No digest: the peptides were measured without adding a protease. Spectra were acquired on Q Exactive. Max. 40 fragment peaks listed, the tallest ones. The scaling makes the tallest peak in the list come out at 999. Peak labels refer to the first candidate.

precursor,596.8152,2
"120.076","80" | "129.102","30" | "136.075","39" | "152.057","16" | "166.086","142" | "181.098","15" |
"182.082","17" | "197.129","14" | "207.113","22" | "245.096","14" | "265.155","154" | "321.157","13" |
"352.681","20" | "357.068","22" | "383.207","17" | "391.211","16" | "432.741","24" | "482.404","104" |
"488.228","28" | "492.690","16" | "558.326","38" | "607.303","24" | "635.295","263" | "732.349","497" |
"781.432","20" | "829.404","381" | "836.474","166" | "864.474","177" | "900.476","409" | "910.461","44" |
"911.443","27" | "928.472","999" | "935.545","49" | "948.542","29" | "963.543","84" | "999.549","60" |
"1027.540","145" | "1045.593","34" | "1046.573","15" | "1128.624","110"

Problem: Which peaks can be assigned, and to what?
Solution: 166.086: y1, 181.098: b2-CH4SO, 197.129: int(PV), 245.096: b2, 265.155: y2, 391.211: int(SRF), 488.228: b4, 558.326: y5, 607.303: a5, 635.295: b5, 732.349: b6, 829.404: b7, 864.474: b8-CH4SO, 900.476: a8, 910.461: b8-H2O, 911.443: b8-NH3, 928.472: b8, 963.543: b9-CH4SO, 999.549: a9, 1027.540: b9, 1045.593: y9

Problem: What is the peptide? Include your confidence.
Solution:
  M[Oxidation]PSRFPPVVF | 99%

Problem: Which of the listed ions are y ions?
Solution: y1, y2, y5 and y9.